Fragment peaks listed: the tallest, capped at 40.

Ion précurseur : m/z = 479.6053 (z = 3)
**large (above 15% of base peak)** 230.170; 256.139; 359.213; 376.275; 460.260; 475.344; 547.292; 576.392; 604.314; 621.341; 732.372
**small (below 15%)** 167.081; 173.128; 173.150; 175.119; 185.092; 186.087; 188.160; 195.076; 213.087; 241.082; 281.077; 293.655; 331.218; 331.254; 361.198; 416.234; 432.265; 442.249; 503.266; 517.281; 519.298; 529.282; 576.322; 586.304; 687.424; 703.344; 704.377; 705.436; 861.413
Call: (tmt)-ETSGQETVK(tmt)
Match confidence: firm, 99%
Other contenders: none in contention
Chemical formula: C55[13C]8H107N13[15N]2O22; Bonds covered: 8 of 8; Organism: Pisum sativum
Peaks accounted for: int(GQ) (186.087), cleaved tag (230.170), a1 (331.218), b1 (359.213), y1 (376.275), a2 (432.265), b2-H2O (442.249), b2 (460.260), y2 (475.344), a3 (519.298), b3-H2O (529.282), b3 (547.292), a4 (576.322), y3 (576.392), b4-H2O (586.304), b4 (604.314), y4-H2O (687.424), a5 (704.377), y4 (705.436), b5 (732.372), b6 (861.413)

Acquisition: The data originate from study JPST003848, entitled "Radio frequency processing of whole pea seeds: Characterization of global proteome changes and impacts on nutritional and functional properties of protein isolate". The biological source of the sample is Lathyrus oleraceus subsp. oleraceus. Recorded for this sample: material: seed protein isolate. Peptides were produced with trypsin as the protease. Note that the data were acquired on Q Exactive with HCD fragmentation.